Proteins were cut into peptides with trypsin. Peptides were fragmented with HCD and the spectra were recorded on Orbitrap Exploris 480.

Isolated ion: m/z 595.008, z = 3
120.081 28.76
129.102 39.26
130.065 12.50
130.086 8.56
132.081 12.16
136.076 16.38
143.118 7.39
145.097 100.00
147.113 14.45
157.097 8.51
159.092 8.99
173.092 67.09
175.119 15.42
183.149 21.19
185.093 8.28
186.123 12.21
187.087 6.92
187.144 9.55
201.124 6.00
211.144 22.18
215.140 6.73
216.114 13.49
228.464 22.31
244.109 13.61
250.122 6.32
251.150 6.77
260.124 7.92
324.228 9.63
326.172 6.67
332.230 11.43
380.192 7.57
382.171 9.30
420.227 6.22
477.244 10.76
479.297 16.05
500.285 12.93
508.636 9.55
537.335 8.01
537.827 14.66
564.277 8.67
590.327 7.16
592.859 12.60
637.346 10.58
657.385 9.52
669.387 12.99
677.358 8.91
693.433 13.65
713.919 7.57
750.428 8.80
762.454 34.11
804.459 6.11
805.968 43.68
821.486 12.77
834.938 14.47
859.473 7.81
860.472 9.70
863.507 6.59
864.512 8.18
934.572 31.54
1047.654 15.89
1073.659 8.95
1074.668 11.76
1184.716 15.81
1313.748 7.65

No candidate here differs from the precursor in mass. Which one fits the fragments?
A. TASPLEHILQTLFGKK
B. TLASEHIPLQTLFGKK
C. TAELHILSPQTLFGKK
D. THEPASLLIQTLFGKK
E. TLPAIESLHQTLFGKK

A. b and y ions matched to peaks: 16 for A, 7 for B, 7 for C, 7 for D and 6 for E.

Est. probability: 0.99
Marked peaks: 145.097 -> a2, 173.092 -> b2, 805.968 -> y14^2, 129.102 -> y1-H2O, 762.454 -> y13^2, 934.572 -> y8, 120.081 -> immonium F, 211.144 -> internal-PL, 183.149 -> internal-PL-CO, 479.297 -> y4, 1047.654 -> y9, 1184.716 -> y10, 147.113 -> y1, 693.433 -> y6, 821.486 -> y7, 592.859 -> y10^2, 186.123 -> internal-GK, 332.230 -> y3, 477.244 -> internal-PLEH, 508.636 -> y13^3, 187.144 -> internal-TL-CO, 657.385 -> y11^2, 130.086 -> y1-NH3, 157.097 -> internal-SP-CO, 185.093 -> internal-SP, 260.124 -> b3, 1313.748 -> y11, 380.192 -> internal-LEH, 713.919 -> y12^2, 590.327 -> internal-PLEHI, 251.150 -> internal-HI, 215.140 -> internal-TL, 804.459 -> y7-NH3
Looks chimeric with: KWTTTALGLLTIPIIIHPIDR, charge 4, m/z 593.86; its peaks: 175.119 -> y1, 500.285 -> y4, 637.346 -> y5, 750.428 -> y6, 859.473 -> b8, 863.507 -> y7